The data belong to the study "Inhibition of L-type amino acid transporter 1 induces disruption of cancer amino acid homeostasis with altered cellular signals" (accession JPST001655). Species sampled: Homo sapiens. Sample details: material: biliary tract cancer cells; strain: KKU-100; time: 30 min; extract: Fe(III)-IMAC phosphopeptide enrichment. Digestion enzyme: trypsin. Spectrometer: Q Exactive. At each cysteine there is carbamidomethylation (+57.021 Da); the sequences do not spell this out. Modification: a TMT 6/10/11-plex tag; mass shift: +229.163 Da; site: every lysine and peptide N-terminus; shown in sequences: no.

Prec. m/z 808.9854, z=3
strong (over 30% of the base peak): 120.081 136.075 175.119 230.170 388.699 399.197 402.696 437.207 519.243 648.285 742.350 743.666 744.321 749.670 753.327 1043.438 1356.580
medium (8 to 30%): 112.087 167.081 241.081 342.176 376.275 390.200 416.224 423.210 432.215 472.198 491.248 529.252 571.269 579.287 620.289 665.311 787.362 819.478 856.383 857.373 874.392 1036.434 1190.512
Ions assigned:
112.09	imm. R-17
120.08	imm. F
136.08	imm. Y
175.12	y1
230.17	whole tag
342.18	y3-17
390.20	b1
399.20	y4-17
402.70	b4^2
416.22	y4
437.21	b5-98^2
491.25	a2
519.24	b2
579.29	y5
620.29	a3
648.29	b3
742.35	y6
787.36	b4-17
857.37	y7
1043.44	y9
1190.51	y10
1356.58	y12-98
Best candidate: CEERS[Phospho]PS[Phospho]FGEDYYGPSR (confidence 0.99)
Calculated monoisotopic mass: 2423.9334 Da; Precursor mass error: +0.4 ppm; Share of listed intensity explained: 63%; Bond coverage: 11 of 16; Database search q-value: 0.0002; Source protein: Dual specificity protein kinase CLK3 (CLK3, P49761); Residues: 72-88; Organism: Homo sapiens; Measured neutral mass: 2423.934 Da; Order not fixed by the main ion series: S5-S7, G9-E10, G14-S16